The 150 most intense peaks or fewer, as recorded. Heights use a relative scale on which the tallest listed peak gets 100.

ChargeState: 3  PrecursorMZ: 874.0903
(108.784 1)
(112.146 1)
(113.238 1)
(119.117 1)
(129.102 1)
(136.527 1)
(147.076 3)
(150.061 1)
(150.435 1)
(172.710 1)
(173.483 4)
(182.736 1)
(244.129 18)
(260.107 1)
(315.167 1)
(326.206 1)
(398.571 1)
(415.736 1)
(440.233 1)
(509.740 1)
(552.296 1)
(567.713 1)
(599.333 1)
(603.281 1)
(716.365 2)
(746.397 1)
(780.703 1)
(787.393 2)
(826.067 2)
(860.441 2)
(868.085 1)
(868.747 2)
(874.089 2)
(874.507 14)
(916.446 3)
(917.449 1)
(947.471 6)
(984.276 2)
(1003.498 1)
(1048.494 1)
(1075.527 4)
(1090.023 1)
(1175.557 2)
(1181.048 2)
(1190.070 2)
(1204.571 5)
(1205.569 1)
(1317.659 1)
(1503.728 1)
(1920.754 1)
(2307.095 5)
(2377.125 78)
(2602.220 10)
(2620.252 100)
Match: KMDDLLAEMQQIEQSNFRQAPQ
Match confidence: high
Mods: none; Intensity explained: 80%; Protein match: Peroxisomal targeting signal 1 receptor (PEX5, P50542); Taxon: Homo sapiens
Annotated peaks:
147.076 y1
244.129 y2
260.107 int(MQ)
315.167 y3
599.333 y5
603.281 b5
716.365 b6
746.397 y6
787.393 b7
860.441 y7
868.085 precursor-H2O^3
874.089 precursor^3
916.446 b8
917.449 b8+i
947.471 y8
1075.527 y9
1175.557 b10
1181.048 y20^2
1204.571 y10
1205.569 y10+i
1317.659 y11
2377.125 b20
2620.252 precursor

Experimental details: The sample was prepared from Homo sapiens. The sample: run type: fraction series; strain: SK-N-MC expressing HLA-A*02:01; material: cells; health: Ewing sarcoma; treatment: untreated; extract: HLA class I peptides (bb7.2 immunoprecipitation); fraction: 2. Protease treatment was omitted before the peptides were measured. Note that the instrument was Orbitrap Fusion.